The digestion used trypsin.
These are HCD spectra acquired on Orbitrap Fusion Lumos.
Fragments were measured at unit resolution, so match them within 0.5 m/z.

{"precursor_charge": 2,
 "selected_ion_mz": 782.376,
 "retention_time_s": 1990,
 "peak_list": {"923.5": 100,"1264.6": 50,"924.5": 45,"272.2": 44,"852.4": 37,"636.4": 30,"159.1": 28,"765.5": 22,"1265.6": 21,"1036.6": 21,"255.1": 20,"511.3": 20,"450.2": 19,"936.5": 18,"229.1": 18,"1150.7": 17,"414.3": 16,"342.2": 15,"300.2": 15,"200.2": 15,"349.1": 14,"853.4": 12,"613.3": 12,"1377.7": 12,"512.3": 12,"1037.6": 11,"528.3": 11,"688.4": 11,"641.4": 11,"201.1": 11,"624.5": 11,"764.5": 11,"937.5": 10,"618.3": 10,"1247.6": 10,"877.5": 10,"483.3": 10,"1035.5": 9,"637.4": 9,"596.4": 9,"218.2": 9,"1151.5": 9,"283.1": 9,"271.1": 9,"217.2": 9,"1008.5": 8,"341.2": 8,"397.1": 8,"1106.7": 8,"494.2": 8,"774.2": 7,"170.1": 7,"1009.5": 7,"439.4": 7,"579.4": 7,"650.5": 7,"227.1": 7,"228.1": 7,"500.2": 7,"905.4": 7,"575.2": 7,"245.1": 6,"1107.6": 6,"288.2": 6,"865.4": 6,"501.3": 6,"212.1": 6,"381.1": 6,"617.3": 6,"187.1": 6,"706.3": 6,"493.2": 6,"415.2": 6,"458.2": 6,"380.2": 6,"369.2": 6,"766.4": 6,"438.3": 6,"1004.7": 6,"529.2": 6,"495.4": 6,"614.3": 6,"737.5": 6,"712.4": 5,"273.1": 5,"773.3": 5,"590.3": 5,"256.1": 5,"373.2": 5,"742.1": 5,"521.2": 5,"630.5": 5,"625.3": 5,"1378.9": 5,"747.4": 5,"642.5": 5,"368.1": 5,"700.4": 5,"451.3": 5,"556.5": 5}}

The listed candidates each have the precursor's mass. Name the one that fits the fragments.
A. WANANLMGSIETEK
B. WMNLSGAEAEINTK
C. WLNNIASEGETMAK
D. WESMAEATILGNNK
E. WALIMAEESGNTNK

Answer: C

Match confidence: confident, 99%
Labelled peaks: y2-H2O (200.2), y2 (218.2), a2 (272.2), b2 (300.2), y3 (349.1), b3 (414.3), b3 13C (415.2), y4 (450.2), y4 13C (451.3), b4-NH3 (511.3), b4 (528.3), y5 (579.4), y6-H2O (618.3), y6 (636.4), y6 13C (637.4), b5 (641.4), b5 13C (642.5), b6 (712.4), y7-H2O (747.4), y7 (765.5), y7 13C (766.4), y8 (852.4), y8 13C (853.4), y9-H2O (905.4), y9 (923.5), y9 13C (924.5), y10 (1036.6), y10 13C (1037.6), y11 (1150.7), y11 13C (1151.5), y12-NH3 (1247.6), y12 (1264.6), y12 13C (1265.6), y13 (1377.7), y13 13C (1378.9)